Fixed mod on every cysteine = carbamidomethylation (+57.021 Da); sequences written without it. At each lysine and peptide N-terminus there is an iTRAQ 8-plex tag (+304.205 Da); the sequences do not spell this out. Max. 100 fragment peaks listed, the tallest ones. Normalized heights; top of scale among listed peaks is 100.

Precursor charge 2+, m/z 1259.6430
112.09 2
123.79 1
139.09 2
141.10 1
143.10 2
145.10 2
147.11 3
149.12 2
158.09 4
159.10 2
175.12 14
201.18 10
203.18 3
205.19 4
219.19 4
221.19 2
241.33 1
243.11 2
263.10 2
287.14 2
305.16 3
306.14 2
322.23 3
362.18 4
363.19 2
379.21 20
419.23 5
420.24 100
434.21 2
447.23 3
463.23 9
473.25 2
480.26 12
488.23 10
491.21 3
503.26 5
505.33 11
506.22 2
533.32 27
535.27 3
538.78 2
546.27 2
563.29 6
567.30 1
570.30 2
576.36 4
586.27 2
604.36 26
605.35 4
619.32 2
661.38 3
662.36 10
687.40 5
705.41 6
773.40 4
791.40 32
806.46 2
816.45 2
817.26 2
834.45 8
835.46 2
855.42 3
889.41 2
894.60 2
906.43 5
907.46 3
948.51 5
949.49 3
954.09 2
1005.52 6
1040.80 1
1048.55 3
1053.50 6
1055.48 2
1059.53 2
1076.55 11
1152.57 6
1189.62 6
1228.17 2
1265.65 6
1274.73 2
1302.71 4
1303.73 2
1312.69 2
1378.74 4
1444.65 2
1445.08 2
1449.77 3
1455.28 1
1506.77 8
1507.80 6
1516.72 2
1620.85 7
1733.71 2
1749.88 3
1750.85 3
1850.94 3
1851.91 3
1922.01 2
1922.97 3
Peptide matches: {"DLATENGALLVFDEVM(ox)TGFR": "99%"}
PTMs: oxidation on M16
Elemental formula: C104[13C]7H176N27[15N]O36S
Calculated monoisotopic mass: 2517.2728 Da
Mass error: -0.5 ppm
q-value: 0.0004
Taxon: Phaeodactylum tricornutum
Residues whose order the peaks leave open: V11-D13, E14-M16, G18-F19
Ion assignments:
immonium R-NH3: 112.09
y(1)-NH3: 158.09
y(1): 175.12
internal-NGA: 243.11
internal-FD: 263.10
y(2)-NH3: 305.16
y(3)-NH3: 362.18
y(3): 379.21
b(1): 420.24
y(4)-NH3: 463.23
y(4): 480.26
internal-VFDE: 491.21
a(2): 505.33
b(2): 533.32
y(5)-CH4SO: 563.29
a(3): 576.36
b(3): 604.36
y(6)-CH4SO: 662.36
b(4)-H2O: 687.40
b(4): 705.41
y(7)-CH4SO: 791.40
a(5): 806.46
b(5)-H2O: 816.45
b(5): 834.45
y(7): 855.42
y(8)-CH4SO: 906.43
y(16)++: 907.46
b(6): 948.51
b(7): 1005.52
y(9)-CH4SO: 1053.50
b(8)-NH3: 1059.53
b(8): 1076.55
y(10)-CH4SO: 1152.57
b(9): 1189.62
y(11)-CH4SO: 1265.65
a(10): 1274.73
b(10): 1302.71
y(12)-CH4SO: 1378.74
y(13)-CH4SO: 1449.77
y(16)-CH4SO: 1749.88

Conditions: The origin of the sample is Phaeodactylum tricornutum. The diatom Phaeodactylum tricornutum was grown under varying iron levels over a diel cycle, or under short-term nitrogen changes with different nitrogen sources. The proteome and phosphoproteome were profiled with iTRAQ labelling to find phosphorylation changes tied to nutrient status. Conditions of this sample: material: cells. The protease used was trypsin. Acquisition instrument: LTQ Orbitrap Velos.